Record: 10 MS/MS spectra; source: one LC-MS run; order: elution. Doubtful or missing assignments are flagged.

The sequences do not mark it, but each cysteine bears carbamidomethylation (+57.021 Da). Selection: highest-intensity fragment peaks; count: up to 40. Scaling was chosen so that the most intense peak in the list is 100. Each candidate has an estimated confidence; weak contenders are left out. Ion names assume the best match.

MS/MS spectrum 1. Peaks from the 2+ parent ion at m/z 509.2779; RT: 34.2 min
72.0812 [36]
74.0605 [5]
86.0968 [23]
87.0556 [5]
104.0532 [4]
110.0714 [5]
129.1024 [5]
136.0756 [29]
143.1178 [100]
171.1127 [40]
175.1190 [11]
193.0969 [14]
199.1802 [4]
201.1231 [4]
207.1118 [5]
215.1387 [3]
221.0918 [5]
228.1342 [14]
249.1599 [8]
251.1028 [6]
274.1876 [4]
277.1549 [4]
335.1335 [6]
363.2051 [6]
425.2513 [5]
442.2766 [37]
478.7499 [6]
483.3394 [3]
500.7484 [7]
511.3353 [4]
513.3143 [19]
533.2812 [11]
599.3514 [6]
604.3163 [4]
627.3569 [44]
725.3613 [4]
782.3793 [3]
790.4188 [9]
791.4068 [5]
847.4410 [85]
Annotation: y1 = 175.12, y4 = 442.28, y5 = 513.31, y6 = 627.36, y7 = 790.42, y8 = 847.44, b2 = 171.11, b3 = 228.13, y4-NH3 = 425.25, a2 = 143.12, int GY-CO = 193.10, int GY = 221.09, int GYN = 335.13, imm. V = 72.08, imm. L/I = 86.10, imm. N = 87.06, imm. Y = 136.08
Assignment: AVGYNAPGLR (prob. 0.99)
Mods: none
Molecular formula: C45H72N14O13
Matched intensity: 80%
Cleavages seen: 6 of 9
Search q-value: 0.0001
Organism: Synechocystis sp.
Observed mass: 1016.541 Da

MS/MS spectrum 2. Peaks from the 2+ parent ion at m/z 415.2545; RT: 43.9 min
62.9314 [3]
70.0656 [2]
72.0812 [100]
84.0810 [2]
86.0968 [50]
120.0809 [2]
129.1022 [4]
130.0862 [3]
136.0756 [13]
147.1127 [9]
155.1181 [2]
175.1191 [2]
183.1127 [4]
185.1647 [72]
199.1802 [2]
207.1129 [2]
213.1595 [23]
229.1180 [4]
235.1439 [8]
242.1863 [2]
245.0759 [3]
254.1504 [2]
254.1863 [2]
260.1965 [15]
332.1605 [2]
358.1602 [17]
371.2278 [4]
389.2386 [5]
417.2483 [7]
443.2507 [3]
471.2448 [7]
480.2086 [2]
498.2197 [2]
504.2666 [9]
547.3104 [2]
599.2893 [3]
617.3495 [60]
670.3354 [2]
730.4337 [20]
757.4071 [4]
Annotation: y1 = 147.11, y2 = 260.20, y3 = 389.24, y4 = 504.27, y5 = 617.35, y6 = 730.43, b2 = 213.16, y1-H2O = 129.10, y1-NH3 = 130.09, y2-H2O = 242.19, y3-H2O = 371.23, a2 = 185.16, int LD = 229.12, int DE = 245.08, int LDE = 358.16, int LLDE = 471.24, imm. V = 72.08, imm. K-NH3 = 84.08, imm. L/I = 86.10
Assignment: VLLDEIK (prob. 0.99)
Mods: none
Molecular formula: C38H68N8O12
Matched intensity: 85%
Cleavages seen: 6 of 6
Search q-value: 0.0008
Organism: Synechocystis sp.
Observed mass: 828.494 Da

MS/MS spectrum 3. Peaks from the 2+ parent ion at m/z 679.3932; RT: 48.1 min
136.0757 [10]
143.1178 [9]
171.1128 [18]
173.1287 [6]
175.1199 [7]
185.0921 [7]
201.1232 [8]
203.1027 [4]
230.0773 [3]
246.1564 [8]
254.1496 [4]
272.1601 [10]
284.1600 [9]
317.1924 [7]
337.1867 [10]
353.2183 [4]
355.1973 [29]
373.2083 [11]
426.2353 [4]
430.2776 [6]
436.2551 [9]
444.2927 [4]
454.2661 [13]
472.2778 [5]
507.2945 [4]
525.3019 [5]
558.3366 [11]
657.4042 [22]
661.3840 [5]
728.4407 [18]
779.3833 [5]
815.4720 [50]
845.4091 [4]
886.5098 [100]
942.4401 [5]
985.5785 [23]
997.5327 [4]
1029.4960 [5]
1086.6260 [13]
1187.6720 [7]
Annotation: y1 = 175.12, y2 = 246.16, y3 = 317.19, y4 = 430.28, y5 = 558.34, y6 = 657.40, y7 = 728.44, y8 = 815.47, y9 = 886.51, y10 = 985.58, y11 = 1086.63, y12 = 1187.67, b2 = 171.11, b3 = 272.16, b4 = 373.21, b5 = 472.28, b3-H2O = 254.15, b4-H2O = 355.20, b5-H2O = 454.27, b6-H2O = 525.30, a2 = 143.12, int TV-CO = 173.13, int TT-H2O = 185.09, int TV = 201.12, int TT = 203.10
Assignment: VATTVASAVQLAAR (prob. 0.99)
Mods: none
Molecular formula: C58H104N18O19
Matched intensity: 83%
Cleavages seen: 12 of 13
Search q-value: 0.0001
Organism: Synechocystis sp.
Observed mass: 1356.772 Da

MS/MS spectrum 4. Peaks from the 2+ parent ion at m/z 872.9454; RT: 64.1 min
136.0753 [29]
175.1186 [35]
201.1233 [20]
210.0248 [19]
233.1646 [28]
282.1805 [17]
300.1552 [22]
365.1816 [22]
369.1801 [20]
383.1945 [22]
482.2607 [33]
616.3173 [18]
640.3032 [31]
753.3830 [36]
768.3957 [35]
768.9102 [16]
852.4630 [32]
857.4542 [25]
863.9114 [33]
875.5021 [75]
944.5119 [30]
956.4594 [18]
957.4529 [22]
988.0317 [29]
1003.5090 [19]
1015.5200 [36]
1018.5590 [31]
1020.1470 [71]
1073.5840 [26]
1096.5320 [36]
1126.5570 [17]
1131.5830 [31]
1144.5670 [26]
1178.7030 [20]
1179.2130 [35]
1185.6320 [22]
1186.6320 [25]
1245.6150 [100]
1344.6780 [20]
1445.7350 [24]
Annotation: y1 = 175.12, y6 = 640.30, y7 = 753.38, y8 = 852.46, y9 = 1015.52, y10 = 1144.57, y11 = 1245.62, y12 = 1344.68, y13 = 1445.74, b3 = 300.16, y10-H2O = 1126.56, b4-H2O = 383.19, b5-H2O = 482.26, imm. Y = 136.08
Assignment: EGLTVTEYVISSYGAR (prob. 0.99)
Mods: none
Molecular formula: C77H121N19O27
Matched intensity: 38%
Cleavages seen: 9 of 15
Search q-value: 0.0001
Organism: Synechocystis sp.
Observed mass: 1743.876 Da

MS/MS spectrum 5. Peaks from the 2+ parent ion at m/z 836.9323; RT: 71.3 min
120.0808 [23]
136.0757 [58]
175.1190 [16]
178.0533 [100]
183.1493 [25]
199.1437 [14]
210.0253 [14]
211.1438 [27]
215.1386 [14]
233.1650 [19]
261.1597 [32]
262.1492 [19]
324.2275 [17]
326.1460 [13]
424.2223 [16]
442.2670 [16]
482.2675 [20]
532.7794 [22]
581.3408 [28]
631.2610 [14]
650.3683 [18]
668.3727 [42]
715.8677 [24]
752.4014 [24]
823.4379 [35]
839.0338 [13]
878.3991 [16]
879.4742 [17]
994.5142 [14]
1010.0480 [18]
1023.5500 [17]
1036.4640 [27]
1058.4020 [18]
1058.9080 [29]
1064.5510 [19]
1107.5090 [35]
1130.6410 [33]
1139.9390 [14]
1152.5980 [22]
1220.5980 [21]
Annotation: y1 = 175.12, y2 = 262.15, y8 = 878.40, y10 = 1036.46, y11 = 1107.51, y12 = 1220.60, y14 2+ = 715.87, a2 = 215.14
Assignment: EIPIIASAMDGVVDSR (prob. 0.90)
Mods: none
Molecular formula: C71H121N19O25S
Matched intensity: 18%
Cleavages seen: 7 of 15
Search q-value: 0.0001
Organism: Synechocystis sp.
Observed mass: 1671.850 Da

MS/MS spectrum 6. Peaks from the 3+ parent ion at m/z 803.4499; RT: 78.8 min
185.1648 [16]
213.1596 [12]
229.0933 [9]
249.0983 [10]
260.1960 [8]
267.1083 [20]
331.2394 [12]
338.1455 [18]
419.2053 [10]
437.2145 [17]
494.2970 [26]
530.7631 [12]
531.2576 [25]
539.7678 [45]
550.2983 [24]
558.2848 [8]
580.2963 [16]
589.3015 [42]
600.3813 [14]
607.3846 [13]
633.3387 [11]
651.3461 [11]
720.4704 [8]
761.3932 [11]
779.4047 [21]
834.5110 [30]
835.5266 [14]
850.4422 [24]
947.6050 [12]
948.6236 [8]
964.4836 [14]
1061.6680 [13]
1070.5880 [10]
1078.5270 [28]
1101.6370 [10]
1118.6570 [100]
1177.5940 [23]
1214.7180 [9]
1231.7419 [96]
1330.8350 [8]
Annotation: y2 = 260.20, y4 = 494.30, y5 = 607.38, y6 = 720.47, y7 = 834.51, y10 = 1118.66, y11 = 1231.74, b2 = 267.11, b3 = 338.15, b4 = 437.21, b5 = 550.30, b6 = 651.35, b7 = 779.40, b8 = 850.44, b9 = 964.48, b10 = 1078.53, b10 2+ = 539.77, b11 = 1177.59, b11 2+ = 589.30, y10-NH3 = 1101.64, y11-NH3 = 1214.72, b2-H2O = 249.10, b4-H2O = 419.21, b6-H2O = 633.34, b7-H2O = 761.39, b10-H2O 2+ = 530.76, b10-NH3 2+ = 531.26, b11-H2O 2+ = 580.30, int VL-CO = 185.16, int VL = 213.16, int NN = 229.09
Assignment: EHAVLTQANNVLGNLNLLYALK (prob. 0.99)
Mods: none
Molecular formula: C108H178N30O32
Matched intensity: 88%
Cleavages seen: 16 of 21
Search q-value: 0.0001
Organism: Synechocystis sp.
Observed mass: 2407.328 Da

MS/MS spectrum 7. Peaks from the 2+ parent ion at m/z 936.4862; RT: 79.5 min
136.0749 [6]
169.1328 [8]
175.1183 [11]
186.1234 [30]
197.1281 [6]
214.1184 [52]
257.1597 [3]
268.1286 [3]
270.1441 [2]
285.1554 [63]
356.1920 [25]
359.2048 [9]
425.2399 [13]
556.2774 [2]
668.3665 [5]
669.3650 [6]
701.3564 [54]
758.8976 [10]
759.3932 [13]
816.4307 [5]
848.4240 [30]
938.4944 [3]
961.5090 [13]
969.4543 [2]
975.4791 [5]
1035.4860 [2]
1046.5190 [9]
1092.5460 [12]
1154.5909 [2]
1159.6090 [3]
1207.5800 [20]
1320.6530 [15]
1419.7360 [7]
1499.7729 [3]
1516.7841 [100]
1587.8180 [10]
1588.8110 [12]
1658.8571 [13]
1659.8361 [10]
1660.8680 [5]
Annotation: y1 = 175.12, y3 = 359.20, y7 = 701.36, y8 = 848.42, y9 = 961.51, y10 = 1092.55, y11 = 1207.58, y12 = 1320.65, y13 = 1419.74, y14 = 1516.78, y14 2+ = 758.90, y15 = 1587.82, y16 = 1658.86, b2 = 214.12, b3 = 285.16, b4 = 356.19, b3-NH3 = 268.13, b11-NH3 = 1154.59, a2 = 186.12, a3 = 257.16, int PV-CO = 169.13, int PV = 197.13, int PVLD = 425.24, int PVLDM = 556.28, int PVLDML = 669.37, y14 2+ M+1 = 759.39, y15 M+1 = 1588.81
Assignment: NVAAPVLDMLFPSGTPSR (prob. 0.99)
Mods: none
Molecular formula: C83H134N22O25S
Matched intensity: 90%
Cleavages seen: 12 of 17
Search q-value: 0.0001
Organism: Synechocystis sp.
Observed mass: 1870.958 Da

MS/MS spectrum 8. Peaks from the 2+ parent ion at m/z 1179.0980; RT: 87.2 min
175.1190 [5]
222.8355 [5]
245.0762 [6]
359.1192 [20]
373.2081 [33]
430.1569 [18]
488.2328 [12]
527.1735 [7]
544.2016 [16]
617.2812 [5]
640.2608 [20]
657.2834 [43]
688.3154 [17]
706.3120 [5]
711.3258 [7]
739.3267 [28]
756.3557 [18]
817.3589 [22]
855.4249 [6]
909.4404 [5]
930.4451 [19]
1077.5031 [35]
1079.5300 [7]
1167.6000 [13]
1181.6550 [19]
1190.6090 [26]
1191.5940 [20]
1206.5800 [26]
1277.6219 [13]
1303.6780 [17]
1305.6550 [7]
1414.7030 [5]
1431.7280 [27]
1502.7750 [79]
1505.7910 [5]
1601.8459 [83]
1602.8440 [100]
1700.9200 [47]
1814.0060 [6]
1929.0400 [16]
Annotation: y3 = 373.21, y4 = 488.23, y5 = 617.28, y6 = 688.32, y7 = 817.36, y8 = 930.45, y9 = 1077.50, y10 = 1190.61, y11 = 1303.68, y12 = 1431.73, y13 = 1502.78, y14 = 1601.85, y15 = 1700.92, y16 = 1814.01, b2 = 245.08, b3 = 359.12, b4 = 430.16, b5 = 544.20, b6 = 657.28, b7 = 756.36, b8 = 855.42, b11 = 1167.60, y12-NH3 = 1414.70, b5-NH3 = 527.17, b6-NH3 = 640.26, b7-NH3 = 739.33, b9-NH3 = 909.44, y14 M+1 = 1602.84
Assignment: DENANLVVAQLLFLEAEDPEK (prob. 0.99)
Mods: none
Molecular formula: C104H165N25O37
Matched intensity: 84%
Cleavages seen: 17 of 20
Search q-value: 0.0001
Organism: Synechocystis sp.
Observed mass: 2356.181 Da

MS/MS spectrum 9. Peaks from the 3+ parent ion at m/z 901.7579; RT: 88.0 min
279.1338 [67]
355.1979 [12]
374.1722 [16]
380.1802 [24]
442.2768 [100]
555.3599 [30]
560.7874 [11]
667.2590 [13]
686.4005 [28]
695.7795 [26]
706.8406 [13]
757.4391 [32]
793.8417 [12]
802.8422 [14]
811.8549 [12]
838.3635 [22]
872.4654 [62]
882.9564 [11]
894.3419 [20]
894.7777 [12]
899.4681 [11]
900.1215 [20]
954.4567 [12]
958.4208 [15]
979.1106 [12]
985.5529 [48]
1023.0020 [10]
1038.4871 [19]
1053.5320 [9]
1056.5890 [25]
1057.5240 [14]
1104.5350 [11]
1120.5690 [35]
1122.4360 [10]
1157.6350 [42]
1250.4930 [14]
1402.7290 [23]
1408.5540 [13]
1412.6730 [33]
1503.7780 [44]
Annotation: y7 = 954.46, y8 = 1053.53, y11 = 1412.67, y11 2+ = 706.84, b9 = 958.42
Assignment: DHEFLTGTGVFSPDFVESWIEYK (prob. 0.60); anything else (prob. 0.40)
Observed mass: 2702.252 Da

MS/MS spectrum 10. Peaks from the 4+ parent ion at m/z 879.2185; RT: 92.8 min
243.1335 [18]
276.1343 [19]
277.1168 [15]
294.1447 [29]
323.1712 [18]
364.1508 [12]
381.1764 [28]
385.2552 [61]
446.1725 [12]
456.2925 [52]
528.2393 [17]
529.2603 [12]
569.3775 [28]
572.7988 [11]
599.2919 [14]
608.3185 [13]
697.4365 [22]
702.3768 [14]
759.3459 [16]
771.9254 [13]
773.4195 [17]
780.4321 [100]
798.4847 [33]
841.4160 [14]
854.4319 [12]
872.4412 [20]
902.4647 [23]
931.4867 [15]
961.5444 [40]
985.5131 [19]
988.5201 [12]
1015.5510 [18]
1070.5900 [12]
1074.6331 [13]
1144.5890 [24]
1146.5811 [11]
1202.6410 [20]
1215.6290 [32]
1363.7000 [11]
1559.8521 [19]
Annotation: y3 = 385.26, y4 = 456.29, y5 = 569.38, y6 = 697.44, y7 = 798.48, y8 = 961.54, y9 = 1074.63, y13 = 1559.85, y13 2+ = 780.43, b5 = 529.26, b7 = 759.35, b8 = 872.44, b9 = 985.51, y13-NH3 2+ = 771.93, b8-H2O = 854.43, int EL = 243.13, int PPQ = 323.17
Assignment: LSQEATELINEGINLTVEPPQYLYTQLAPLR (prob. 0.90)
Mods: none
Molecular formula: C158H253N39O51
Matched intensity: 56%
Cleavages seen: 12 of 30
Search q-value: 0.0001
Organism: Synechocystis sp.
Observed mass: 3512.845 Da

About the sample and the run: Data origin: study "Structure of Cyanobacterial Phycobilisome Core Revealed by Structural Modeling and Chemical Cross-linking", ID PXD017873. Sample species: Synechocystis sp. PCC 6803 substr. GT-S. Protein cleavage by trypsin. What were the spectra measured on? Q Exactive HF.